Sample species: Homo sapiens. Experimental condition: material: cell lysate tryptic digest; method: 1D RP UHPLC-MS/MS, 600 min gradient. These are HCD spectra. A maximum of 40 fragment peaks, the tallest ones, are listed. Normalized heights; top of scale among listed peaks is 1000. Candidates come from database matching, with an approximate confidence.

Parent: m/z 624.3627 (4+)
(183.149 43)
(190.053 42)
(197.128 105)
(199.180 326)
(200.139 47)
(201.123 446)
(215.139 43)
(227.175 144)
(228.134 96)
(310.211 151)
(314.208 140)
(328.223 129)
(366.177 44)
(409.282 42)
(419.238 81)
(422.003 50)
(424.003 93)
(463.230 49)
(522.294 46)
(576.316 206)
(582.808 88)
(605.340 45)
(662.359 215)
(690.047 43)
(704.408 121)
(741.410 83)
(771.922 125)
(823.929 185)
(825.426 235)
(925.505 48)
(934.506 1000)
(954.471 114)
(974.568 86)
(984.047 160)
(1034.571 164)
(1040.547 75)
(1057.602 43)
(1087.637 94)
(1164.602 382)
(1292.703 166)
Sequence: SILLTVPLDHLKPLEYGSVFPR (0.99)
Modifications: none | Molecular formula: C118H188N28O31 | Bond coverage: 13 of 21 | Protein: Unhealthy ribosome biogenesis protein 2 homolog (URB2, Q14146) | Protein's organism: Homo sapiens | Residues the ladder does not order: S1-I2, P7-D9, H10-L11, P13-L14, S18-V19, F20-R22
Matched peaks:
y3 +FPR: 419.238
y5 +SV: 605.340
y6 +G: 662.359
y7 +Y: 825.426
y8 +E: 954.471
y10 +PL: 1164.602
y10++: 582.808
y11 +K: 1292.703
y13++ +HL: 771.922
y16++ +PLD: 934.506
y17++ +V: 984.047
y18++ +T: 1034.571
y18+++: 690.047
b2 +SI: 201.123
b3 +L: 314.208
y16-H2O++: 925.505
b4-H2O: 409.282
int VP: 197.128
int IL-CO: 199.180
int LT: 215.139
int IL: 227.175
int VPL: 310.211
int LLT: 328.223
int LDH: 366.177
int PLDH: 463.230
int PLDHL: 576.316
int PLDHLK: 704.408